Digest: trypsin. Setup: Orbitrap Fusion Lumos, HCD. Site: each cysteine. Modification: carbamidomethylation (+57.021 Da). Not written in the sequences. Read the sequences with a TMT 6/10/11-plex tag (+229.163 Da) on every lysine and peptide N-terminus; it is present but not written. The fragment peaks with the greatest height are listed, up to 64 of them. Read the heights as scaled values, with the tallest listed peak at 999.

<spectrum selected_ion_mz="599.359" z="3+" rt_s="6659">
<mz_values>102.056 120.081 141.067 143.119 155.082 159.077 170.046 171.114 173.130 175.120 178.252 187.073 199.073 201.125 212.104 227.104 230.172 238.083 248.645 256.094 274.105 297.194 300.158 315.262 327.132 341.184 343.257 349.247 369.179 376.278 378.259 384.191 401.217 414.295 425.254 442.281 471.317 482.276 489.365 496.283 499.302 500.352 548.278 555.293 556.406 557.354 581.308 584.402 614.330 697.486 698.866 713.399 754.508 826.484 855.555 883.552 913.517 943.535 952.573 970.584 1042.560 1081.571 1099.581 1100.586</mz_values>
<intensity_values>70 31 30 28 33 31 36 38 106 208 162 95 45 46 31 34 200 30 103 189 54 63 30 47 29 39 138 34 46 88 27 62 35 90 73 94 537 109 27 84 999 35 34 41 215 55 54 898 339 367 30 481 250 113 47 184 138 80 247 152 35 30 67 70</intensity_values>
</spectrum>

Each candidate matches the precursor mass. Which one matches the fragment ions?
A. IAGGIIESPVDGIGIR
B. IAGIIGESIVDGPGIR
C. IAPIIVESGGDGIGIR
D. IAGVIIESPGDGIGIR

Candidate B. The matched b and y ions number 10 for A, 17 for B, 3 for C and 4 for D.

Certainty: 0.99
Fragment annotation:
- immonium E, 102.06
- int GI-CO, 143.12
- int GP, 155.08
- int GE-CO, 159.08
- int GI, 171.11
- int SI-CO, 173.13
- y1, 175.12
- int GE, 187.07
- int SI, 201.13
- int GPG, 212.10
- whole tag, 230.17
- int GES-H2O, 256.09
- int GES, 274.11
- int IGE, 300.16
- a1, 315.26
- int DGPG, 327.13
- b1, 343.26
- int VDGP, 369.18
- b2, 414.30
- y4-NH3, 425.25
- y4, 442.28
- b3, 471.32
- y5-NH3, 482.28
- y5, 499.30
- a4, 556.41
- b4, 584.40
- y6, 614.33
- b5, 697.49
- y7, 713.40
- b6, 754.51
- y8, 826.48
- a7, 855.56
- b7, 883.55
- y9, 913.52
- b8-H2O, 952.57
- b8, 970.58
- y10, 1042.56
- y11-H2O, 1081.57
- y11, 1099.58
- y11 isotope, 1100.59